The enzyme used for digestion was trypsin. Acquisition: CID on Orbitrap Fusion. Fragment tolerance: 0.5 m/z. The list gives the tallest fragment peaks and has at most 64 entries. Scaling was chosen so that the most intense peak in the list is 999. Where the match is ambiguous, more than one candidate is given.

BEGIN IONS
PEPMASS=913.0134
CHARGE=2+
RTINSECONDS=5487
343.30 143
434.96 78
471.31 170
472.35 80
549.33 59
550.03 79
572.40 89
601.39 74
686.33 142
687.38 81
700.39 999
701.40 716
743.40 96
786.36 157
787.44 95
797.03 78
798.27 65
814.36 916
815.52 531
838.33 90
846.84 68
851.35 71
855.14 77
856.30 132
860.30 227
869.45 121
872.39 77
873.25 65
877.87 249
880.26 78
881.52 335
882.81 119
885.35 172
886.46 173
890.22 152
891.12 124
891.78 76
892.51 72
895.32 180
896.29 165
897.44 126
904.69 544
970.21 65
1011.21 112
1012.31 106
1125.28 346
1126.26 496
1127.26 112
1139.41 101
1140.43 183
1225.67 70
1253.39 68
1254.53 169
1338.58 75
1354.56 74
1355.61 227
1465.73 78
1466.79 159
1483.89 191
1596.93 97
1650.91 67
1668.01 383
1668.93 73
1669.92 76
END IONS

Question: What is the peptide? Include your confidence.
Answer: [TMT6plex]-LQTNGAVPDVLQQGR (firm, 98%)

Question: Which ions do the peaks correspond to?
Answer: {"b1": 343.30, "b2": 471.31, "b3": 572.40, "y5": 601.39, "b4": 686.33, "b4 13C": 687.38, "y6": 700.39, "b5": 743.40, "a6": 786.36, "b6": 814.36, "b7-H2O or y8-NH3": 895.32, "y11": 1139.41, "y13": 1354.56, "b14": 1650.91}

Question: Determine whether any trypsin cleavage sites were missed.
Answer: Missed sites: 0.

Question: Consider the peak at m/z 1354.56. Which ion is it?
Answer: The peak at m/z 1354.56 belongs to y13, i.e. the last 13 residues (TNGAVPDVLQQGR), charge 1+.

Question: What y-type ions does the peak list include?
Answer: y5, y6, y11 and y13.

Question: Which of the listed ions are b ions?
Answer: b1, b2, b3, b4, b5, b6 and b14.